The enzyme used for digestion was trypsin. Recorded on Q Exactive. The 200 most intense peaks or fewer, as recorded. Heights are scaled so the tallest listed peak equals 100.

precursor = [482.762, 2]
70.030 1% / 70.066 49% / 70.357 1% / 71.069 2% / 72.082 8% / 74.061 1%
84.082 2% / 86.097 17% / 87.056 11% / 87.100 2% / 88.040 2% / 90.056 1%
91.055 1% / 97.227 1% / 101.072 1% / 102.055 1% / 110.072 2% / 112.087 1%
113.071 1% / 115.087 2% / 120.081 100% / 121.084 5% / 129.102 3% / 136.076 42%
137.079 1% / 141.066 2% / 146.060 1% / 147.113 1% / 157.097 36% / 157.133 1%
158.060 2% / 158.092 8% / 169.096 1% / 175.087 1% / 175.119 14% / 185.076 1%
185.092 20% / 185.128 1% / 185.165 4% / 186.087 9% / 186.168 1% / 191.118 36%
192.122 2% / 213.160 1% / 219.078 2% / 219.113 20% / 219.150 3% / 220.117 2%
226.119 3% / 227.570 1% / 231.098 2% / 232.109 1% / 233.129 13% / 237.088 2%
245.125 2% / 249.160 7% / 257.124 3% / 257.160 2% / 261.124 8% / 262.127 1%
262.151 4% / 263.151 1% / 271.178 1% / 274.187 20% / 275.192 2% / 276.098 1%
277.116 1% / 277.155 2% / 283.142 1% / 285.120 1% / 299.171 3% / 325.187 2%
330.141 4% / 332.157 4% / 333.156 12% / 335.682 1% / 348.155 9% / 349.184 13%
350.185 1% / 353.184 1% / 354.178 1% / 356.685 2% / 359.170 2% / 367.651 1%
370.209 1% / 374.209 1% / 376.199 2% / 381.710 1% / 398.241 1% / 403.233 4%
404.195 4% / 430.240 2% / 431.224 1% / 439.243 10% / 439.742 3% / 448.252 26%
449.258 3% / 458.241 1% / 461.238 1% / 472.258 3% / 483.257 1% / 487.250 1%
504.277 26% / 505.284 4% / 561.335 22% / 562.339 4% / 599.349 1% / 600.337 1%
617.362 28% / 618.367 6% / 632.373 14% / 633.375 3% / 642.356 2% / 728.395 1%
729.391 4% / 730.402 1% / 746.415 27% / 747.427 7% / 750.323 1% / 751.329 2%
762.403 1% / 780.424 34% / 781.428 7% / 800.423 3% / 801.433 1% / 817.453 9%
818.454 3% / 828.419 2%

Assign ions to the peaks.
175.119: y1, 262.151: y2, 349.184: y3, 448.252: y4, 561.335: y5, 632.373: y6, 746.415: y7, 817.453: y8, 219.113: b2, 333.156: b3, 404.195: b4, 158.092: y1-NH3, 245.125: y2-NH3, 332.157: y3-NH3, 430.240: y4-H2O, 431.224: y4-NH3, 729.391: y7-NH3, 800.423: y8-NH3, 191.118: a2, 376.199: a4, 157.133: internal AL-CO, 185.128: internal AL, 185.165: internal LV-CO, 186.087: internal AN, 213.160: internal LV, 257.124: internal ANA, 299.171: internal NAL, 370.209: internal ANAL, 398.241: internal NALV, 72.082: immonium V, 86.097: immonium L/I, 87.056: immonium N, 112.087: immonium R-NH3, 120.081: immonium F, 87.100: immonium L/I M+1, 121.084: immonium F M+1, 186.168: internal LV-CO M+1, 192.122: a2 M+1, 220.117: b2 M+1, 350.185: y3 M+1, 449.258: y4 M+1, 562.339: y5 M+1, 633.375: y6 M+1, 801.433: y8-NH3 M+1, 818.454: y8 M+1

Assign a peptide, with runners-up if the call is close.
FANALVSSR (probable)

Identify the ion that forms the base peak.
m/z: 120.081 | Ion: immonium F | Description: the immonium ion of phenylalanine

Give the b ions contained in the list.
b2, b3 and b4.

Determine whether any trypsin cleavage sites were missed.
No site was missed.

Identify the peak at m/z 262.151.
The m/z 262.151 peak is y2, meaning the last 2 residues (SR), charge 1+.